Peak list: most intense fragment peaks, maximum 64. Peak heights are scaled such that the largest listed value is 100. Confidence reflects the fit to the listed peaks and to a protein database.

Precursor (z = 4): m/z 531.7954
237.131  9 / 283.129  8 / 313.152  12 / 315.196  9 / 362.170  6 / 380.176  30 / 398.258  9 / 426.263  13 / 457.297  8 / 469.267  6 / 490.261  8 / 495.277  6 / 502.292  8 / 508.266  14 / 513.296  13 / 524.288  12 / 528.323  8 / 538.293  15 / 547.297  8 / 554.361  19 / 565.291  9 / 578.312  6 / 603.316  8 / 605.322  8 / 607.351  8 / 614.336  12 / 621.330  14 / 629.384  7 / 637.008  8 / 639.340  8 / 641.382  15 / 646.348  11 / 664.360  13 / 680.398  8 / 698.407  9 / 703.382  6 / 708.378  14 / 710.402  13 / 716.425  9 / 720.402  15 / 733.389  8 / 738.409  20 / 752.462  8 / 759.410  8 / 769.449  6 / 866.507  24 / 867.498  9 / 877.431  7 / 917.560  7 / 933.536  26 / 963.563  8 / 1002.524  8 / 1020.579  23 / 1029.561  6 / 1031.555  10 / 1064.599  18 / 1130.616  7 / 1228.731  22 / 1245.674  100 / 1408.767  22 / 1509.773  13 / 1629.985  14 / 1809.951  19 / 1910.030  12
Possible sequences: {"SKVTAKTYPQSPKTVKPTY": "99%"}
Elemental formula: C97H158N24O29; Monoisotopic mass: 2123.1627 Da; Precursor mass error: -4.8 ppm; Explained intensity: 54%; Bond coverage: 12 of 18; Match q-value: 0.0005; Protein: MAP7 domain-containing protein 2 (Map7d2, D4A4L4); Taxon: Rattus norvegicus; Order taken from the database: S1-K2, T4-K6, P9-Q10, P12-K13, T18-Y19
What each peak is:
283.129,y2
380.176,y3
508.266,y4
607.351,y5
708.378,y6
933.536,y8
1020.579,y9
1245.674,y11
1408.767,y12
1509.773,y13
1809.951,y16
637.008,y17^3
315.196,b3
716.425,b7
759.410,b14^2
362.170,y3-18
490.261,y4-18
1002.524,y9-18
502.292,y9-17^2
1130.616,y10-18
614.336,y11-18^2
469.267,b5-18
698.407,b7-18
963.563,b18-17^2
313.152,PQS internal
426.263,PKTV internal
538.293,PQSPK internal
554.361,PKTVK internal
639.340,PQSPKT internal

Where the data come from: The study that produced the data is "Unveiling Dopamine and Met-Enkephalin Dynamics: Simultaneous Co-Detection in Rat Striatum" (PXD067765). The biological source of the sample is Rattus norvegicus. Sample conditions: material: striatal slice releasate; extract: C18 microbead capture. A protease was not used on the sample before the peptides were measured. The instrument was timsTOF Pro 2.